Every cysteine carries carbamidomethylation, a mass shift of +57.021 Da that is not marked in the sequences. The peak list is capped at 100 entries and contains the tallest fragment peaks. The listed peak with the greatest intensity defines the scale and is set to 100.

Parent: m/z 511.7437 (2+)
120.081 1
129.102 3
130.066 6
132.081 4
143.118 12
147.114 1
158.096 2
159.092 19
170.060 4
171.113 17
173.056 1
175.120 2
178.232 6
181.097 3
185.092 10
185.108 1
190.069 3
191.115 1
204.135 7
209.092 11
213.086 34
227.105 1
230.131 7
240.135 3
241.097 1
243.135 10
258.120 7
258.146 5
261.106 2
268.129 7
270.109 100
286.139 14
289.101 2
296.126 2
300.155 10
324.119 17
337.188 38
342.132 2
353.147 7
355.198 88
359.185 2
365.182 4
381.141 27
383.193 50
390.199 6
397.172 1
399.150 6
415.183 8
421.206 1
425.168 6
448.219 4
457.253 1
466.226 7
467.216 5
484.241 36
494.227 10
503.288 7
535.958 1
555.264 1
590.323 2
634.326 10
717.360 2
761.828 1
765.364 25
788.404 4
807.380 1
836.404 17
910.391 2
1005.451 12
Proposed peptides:
#1 WAMMLGEGK (firm)
Error: +0.3 ppm | Source protein: Growth hormone-regulated TBC protein 1 (LOC113492861, A0A7E5VDH9) | Position in protein: 43-51 | Order not shown by the fragments: G6-E7
Annotated peaks:
* 129.102 = y1-H2O+
* 147.114 = y1+
* 159.092 = immonium W
* 204.135 = y2+
* 230.131 = a2+
* 300.155 = internal LGE
* 390.199 = y4+
* 503.288 = y5+
* 634.326 = y6+
* 765.364 = y7+
* 836.404 = y8+

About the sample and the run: Species in the dataset: Spodoptera frugiperda and Trichoplusia ni. Sample details: strain: High Five; material: cells; extract: tryptic peptides, high pH reversed-phase prefractionated; method: MaxQuant Andromeda peak list, HCD FTMS. Protein cleavage by trypsin. Peaks come from MaxQuant's processed lists, in which most multiply charged fragments are given as 1+.